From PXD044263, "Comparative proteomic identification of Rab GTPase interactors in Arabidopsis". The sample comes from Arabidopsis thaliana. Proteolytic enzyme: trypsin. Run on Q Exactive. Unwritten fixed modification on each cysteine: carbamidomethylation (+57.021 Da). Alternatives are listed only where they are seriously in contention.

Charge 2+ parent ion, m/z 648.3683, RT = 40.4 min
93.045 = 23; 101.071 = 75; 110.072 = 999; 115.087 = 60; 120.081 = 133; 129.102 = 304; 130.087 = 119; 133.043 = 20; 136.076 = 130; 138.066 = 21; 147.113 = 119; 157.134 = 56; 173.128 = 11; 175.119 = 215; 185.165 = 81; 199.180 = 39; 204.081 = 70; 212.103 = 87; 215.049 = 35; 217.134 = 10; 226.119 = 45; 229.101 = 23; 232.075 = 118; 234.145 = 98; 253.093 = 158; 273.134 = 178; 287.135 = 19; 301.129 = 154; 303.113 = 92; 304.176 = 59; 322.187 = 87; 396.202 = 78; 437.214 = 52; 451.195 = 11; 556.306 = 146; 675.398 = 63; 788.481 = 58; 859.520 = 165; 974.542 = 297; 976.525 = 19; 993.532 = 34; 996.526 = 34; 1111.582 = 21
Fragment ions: 175.119 is y1 +R; 675.398 is y5; 788.481 is y6 +L; 859.520 is y7 +A; 974.542 is y8 +D; 556.306 is y9²⁺ +H; 322.187 is b3 +ALH; 437.214 is b4 +D; 304.176 is b3-H2O; 157.134 is a2; 253.093 is int. HD; 110.072 is immonium H; 133.043 is immonium C(cam)
Hits:
- ALHDALCIVKR (99%)
Modifications: only the fixed ones
Chemical formula: C56H98N18O15S
Intensity explained: 51%
Residues whose order the peaks leave open: A1-L2, C7-K10